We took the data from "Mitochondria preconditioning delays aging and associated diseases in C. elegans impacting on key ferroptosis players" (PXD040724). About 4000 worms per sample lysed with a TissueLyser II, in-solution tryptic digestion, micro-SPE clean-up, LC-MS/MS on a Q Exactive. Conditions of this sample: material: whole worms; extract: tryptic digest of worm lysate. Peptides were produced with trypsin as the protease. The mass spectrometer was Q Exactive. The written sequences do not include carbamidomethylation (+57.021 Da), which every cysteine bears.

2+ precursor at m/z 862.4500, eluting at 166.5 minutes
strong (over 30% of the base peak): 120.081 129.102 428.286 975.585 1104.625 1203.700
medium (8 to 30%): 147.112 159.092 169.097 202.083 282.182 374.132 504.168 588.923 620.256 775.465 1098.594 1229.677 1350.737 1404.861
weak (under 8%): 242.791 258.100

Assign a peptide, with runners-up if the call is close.
NSGDFVEISSFLPALK
Confidence: 0.99

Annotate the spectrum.
m/z 147.112: y1
m/z 428.286: y4
m/z 775.465: y7
m/z 975.585: y9
m/z 1104.625: y10
m/z 1203.700: y11
m/z 202.083: b2
m/z 374.132: b4
m/z 620.256: b6
m/z 129.102: y1-H2O
m/z 504.168: b5-NH3
m/z 169.097: int(PA)
m/z 282.182: int(LPA)
m/z 120.081: Imm-F

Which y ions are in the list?
y1, y4, y7, y9, y10 and y11.

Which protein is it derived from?
WD_REPEATS_REGION domain-containing protein (sec-31, G5EFY6), residues 1060 to 1075.